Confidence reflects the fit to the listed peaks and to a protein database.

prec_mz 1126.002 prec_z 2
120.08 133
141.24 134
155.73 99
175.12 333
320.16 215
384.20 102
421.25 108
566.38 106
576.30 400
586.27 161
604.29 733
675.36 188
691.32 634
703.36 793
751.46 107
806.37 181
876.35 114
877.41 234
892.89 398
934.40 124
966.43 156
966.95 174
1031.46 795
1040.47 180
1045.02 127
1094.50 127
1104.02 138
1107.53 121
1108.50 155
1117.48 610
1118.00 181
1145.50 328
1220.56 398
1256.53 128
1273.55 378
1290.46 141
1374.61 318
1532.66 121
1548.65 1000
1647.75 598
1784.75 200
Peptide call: TAFFHVC[+71.0371]TQNPQDSQWDR
Posterior probability: 80%
Not ruled out: TAFFHVC[+71.0371]TQNPQDQSWDR 10%
These differ by one swap of neighbours.
Neutral mass: 2249.989 Da
Fragment assignments for the first candidate:
imm(F)	120.08
y1	175.12
b3	320.16
internal-FHV	384.20
a5	576.30
b5-H2O	586.27
b5	604.29
y5	691.32
b6	703.36
b7	877.41
y14 2+	892.89
y7	934.40
y15 2+	966.43
y8	1031.46
parent-NH3 2+	1117.48
y9	1145.50
b10	1220.56
y10-NH3	1256.53
y10	1273.55
y11	1374.61
y12	1548.65

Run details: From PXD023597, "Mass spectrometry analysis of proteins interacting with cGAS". The sample is from Homo sapiens. Cell lysates immunoprecipitated with S-protein agarose; eluates separated by SDS-PAGE, whole lane cut into 2-mm slices, trypsin-digested, analysed by LC-MS/MS on an Orbitrap Elite; searched with Proteome Discoverer 2.3 against human UniProt. Experimental condition: strain: HEK293A; material: cell lysate immunoprecipitate; extract: S-protein agarose pull-down, SDS-PAGE gel slices, trypsin digest. Cleavage enzyme: trypsin. The fragmentation method was HCD, and the measurements were made on LTQ Orbitrap Elite.